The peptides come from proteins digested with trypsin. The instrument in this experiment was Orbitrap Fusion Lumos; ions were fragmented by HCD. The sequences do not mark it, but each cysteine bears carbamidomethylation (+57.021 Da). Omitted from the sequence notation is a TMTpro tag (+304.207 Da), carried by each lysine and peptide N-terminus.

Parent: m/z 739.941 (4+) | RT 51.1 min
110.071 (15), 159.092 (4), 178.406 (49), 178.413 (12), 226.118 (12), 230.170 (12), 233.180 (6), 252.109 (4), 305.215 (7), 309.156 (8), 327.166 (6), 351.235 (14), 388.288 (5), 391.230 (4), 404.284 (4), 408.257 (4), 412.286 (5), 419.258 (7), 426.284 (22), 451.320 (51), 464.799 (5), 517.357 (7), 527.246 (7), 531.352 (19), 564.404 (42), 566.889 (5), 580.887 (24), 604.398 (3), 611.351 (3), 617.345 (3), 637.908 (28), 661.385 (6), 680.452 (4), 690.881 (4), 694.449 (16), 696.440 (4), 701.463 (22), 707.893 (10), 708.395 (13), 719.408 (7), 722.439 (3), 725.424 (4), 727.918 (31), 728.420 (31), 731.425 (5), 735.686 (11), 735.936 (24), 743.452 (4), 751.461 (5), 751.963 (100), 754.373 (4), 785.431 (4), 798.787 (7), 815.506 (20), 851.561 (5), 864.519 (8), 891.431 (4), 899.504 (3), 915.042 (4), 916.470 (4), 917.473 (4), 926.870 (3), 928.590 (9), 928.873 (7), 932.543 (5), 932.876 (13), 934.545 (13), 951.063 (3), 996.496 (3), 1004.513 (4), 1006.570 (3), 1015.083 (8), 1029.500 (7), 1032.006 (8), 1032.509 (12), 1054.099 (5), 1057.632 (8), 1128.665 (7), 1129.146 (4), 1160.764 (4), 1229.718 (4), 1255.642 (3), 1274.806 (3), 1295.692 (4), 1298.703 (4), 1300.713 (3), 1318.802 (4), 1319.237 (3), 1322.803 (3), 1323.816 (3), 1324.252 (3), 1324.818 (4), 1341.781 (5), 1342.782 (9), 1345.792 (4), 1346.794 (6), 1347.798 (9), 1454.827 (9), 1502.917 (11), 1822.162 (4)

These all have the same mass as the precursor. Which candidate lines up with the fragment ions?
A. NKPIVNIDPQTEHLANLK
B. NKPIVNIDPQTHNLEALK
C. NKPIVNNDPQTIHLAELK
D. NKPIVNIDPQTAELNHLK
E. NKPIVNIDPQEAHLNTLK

Answer: D (NKPIVNIDPQTAELNHLK).

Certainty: secure, 99%
Fragment assignments:
mz,ion
110.071,immonium H
226.118,internal PQ
252.109,internal NH
305.215,whole tag
309.156,internal PQT-H2O
327.166,internal PQT
351.235,y3²⁺
408.257,y4²⁺
419.258,b1
426.284,b2²⁺
451.320,y1
464.799,y5²⁺
527.246,internal PQTAE
531.352,b4²⁺
564.404,y2
580.887,b5²⁺
637.908,b6²⁺
694.449,b7²⁺
701.463,y3
719.408,y10-NH3²⁺
727.918,y10²⁺
728.420,y10²⁺ isotope
735.686,p-NH3⁴⁺
735.936,p-NH3⁴⁺ isotope
743.452,b8-NH3²⁺
751.963,b8²⁺
785.431,y11²⁺
815.506,y4
851.561,b2
864.519,b10²⁺
915.042,b11²⁺
928.590,y5
1006.570,b13-NH3²⁺
1015.083,b13²⁺
1057.632,y6
1128.665,y7
1160.764,b5
1229.718,y8
1274.806,b6
1454.827,y10
1502.917,b8